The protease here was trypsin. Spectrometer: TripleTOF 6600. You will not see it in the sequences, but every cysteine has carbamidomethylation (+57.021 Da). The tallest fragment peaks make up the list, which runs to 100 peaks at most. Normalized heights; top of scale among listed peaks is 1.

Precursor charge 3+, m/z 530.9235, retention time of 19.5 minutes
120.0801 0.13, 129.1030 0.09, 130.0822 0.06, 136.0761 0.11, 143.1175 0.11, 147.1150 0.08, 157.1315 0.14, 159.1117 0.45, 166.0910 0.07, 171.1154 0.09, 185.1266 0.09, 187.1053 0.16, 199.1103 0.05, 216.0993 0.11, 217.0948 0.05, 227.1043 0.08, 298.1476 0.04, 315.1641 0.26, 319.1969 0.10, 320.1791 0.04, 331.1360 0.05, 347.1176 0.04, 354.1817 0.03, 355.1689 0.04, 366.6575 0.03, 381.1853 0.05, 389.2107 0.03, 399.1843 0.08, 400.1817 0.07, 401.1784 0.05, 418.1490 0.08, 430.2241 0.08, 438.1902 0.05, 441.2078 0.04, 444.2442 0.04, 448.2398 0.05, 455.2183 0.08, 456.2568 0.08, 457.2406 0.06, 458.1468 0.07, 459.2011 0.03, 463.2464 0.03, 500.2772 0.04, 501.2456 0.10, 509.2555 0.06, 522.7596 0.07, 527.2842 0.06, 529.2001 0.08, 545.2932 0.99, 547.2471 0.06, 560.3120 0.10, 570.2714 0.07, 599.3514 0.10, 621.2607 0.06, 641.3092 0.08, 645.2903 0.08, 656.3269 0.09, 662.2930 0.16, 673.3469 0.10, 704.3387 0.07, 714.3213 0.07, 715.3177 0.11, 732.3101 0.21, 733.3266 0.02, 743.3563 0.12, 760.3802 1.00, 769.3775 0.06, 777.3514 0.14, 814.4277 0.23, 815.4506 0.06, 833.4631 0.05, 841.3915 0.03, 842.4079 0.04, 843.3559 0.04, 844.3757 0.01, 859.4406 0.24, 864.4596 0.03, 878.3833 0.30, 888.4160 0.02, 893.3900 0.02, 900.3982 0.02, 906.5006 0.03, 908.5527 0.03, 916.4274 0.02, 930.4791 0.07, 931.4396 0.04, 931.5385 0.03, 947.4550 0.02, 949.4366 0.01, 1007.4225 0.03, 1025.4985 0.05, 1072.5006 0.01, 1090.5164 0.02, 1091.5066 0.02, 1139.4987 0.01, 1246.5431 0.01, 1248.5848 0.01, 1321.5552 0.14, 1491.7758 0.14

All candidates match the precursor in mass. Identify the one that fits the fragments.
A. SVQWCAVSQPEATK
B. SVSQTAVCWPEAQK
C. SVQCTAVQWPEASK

Option A.

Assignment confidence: 0.99
Labelled peaks:
  147.12 y1 +K
  319.20 y3 +AT
  448.24 y4 +E
  545.29 y5 +P
  673.35 y6 +Q
  760.38 y7 +S
  859.44 y8 +V
  430.22 y8++
  930.48 y9 +A
  1090.52 y10 +C
  187.11 b2 +SV
  315.16 b3 +Q
  501.25 b4 +W
  732.31 b6 +CA
  129.10 y1-H2O
  527.28 y5-H2O
  656.33 y6-NH3
  743.36 y7-NH3
  457.24 y9-NH3++
  1072.50 y10-H2O
  900.40 b8-H2O
  159.11 a2
  347.12 int WC
  399.18 int PEAT